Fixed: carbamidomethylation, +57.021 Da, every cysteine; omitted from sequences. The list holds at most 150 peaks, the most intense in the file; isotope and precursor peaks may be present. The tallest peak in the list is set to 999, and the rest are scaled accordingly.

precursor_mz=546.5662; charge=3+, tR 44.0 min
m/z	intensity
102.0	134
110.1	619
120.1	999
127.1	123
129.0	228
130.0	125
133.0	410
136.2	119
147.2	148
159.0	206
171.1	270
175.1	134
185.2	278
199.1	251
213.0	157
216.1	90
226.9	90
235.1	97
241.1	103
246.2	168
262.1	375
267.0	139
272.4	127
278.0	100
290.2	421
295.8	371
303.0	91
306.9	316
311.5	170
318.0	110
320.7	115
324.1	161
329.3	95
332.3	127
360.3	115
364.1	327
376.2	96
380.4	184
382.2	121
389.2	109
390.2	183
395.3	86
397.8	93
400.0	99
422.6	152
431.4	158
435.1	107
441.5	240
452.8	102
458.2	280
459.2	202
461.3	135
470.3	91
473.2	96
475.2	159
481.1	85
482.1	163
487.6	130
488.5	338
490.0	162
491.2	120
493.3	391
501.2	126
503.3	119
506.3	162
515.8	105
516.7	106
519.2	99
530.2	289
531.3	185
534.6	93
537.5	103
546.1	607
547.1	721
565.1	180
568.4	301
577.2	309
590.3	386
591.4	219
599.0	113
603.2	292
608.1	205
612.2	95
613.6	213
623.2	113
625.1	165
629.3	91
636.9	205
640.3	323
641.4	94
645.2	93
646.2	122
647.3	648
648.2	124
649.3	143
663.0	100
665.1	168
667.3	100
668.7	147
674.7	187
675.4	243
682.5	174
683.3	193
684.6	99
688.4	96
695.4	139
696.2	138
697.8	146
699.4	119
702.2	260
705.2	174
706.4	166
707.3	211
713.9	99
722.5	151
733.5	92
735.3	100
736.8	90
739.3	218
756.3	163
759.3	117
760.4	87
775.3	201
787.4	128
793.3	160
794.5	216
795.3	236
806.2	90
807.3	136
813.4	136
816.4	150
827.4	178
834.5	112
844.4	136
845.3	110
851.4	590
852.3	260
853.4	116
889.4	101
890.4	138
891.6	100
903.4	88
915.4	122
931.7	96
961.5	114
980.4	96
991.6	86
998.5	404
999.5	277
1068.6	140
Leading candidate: CEVNHFGFGPEGCK (99%)
Chemical formula: C70H100N20O22S2 | Calculated monoisotopic mass: 1636.6762 Da | Precursor error: +0.3 ppm | Explained intensity: 31% | Bond coverage: 12 of 13 | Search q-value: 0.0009 | From protein: Laminin subunit gamma-1 (LAMC1, P11047) | Residues: 968-981 | Residues whose order the peaks leave open: G12-C13
Fragment annotation: y1 147.2 | y3 364.1 | y4 493.3 | y5 590.3 | y5++ 295.8 | y6 647.3 | y7++ 397.8 | y8 851.4 | y9 998.5 | y10++ 568.4 | y13++ 739.3 | b2 290.2 | b3 389.2 | b4 503.3 | b5 640.3 | b6 787.4 | b7 844.4 | b5-NH3 623.2 | a1 133.0 | a2 262.1 | y4-H2O or a4 475.2 | immonium H 110.1 | immonium F 120.1 | b5 iso1 641.4 | y6 iso1 648.2 | y8 iso1 852.3 | y9 iso1 999.5

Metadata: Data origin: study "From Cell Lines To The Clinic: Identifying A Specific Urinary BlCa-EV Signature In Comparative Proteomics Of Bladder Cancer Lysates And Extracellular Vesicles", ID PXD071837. The sample was sourced from Homo sapiens. Enzyme used for proteolysis: trypsin. Acquired on Orbitrap Eclipse with HCD. The fragment scans are low resolution (about ±0.5 m/z).